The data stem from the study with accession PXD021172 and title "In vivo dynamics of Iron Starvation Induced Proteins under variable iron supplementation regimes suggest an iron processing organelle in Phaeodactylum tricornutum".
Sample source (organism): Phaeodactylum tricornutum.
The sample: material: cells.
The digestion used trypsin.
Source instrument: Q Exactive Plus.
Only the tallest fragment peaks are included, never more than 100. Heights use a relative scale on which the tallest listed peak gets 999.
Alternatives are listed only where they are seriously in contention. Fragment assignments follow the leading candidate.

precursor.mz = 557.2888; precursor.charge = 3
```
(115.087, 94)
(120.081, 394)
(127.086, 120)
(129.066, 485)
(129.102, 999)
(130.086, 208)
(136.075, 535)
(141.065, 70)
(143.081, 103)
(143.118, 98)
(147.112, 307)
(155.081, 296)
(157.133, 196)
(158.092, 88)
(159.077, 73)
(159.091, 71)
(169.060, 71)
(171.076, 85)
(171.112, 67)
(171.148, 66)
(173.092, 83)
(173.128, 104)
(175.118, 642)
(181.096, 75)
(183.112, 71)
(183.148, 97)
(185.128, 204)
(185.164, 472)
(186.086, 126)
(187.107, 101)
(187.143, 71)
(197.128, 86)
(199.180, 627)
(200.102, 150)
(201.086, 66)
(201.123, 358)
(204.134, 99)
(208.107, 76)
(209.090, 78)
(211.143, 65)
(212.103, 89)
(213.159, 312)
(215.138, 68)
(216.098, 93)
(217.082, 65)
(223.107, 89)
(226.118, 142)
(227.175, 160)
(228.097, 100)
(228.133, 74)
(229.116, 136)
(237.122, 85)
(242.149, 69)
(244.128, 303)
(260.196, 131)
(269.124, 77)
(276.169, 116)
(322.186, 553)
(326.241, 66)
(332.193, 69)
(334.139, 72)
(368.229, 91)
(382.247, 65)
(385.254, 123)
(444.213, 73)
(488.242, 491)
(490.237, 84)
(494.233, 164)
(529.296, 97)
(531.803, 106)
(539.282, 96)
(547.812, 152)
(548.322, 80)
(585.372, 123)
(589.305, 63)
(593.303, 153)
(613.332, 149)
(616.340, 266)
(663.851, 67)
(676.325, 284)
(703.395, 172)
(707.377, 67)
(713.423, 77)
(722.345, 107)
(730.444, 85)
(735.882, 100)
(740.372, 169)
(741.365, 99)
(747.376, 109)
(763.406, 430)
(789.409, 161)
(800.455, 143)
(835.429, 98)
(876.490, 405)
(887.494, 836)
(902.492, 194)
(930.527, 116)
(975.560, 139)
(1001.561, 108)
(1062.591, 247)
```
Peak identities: 175.12 y1+ +R, 488.24 y4+ +PTD, 616.34 y5+ +K, 763.41 y6+ +F, 876.49 y7+ +L, 975.56 y8+ +V, 1062.59 y9+ +S, 531.80 y9++, 613.33 y10++ +Y, 663.85 y11++ +T, 707.38 y12++ +S, 735.88 y13++ +G, 129.07 b2+ +GA, 200.10 b3+ +A, 158.09 y1-NH3+, 835.43 prec++, 216.10 internal-AGS, 120.08 imm F, 136.08 imm Y
Top hit: GAAGSTYSVLFKPTDR (0.99)
Modified residues: none
Calculated mass: 1668.8471 Da
Mass error: -1.5 ppm
Share of listed intensity explained: 28%
Observed mass: 1668.845 Da
Likely also present: IAAETALLGAGK (2+), giving 147.11 y1+, 185.13 b2+, 204.13 y2+, 332.19 y4+, 730.44 y8+, 930.53 y10+, 1001.56 y11+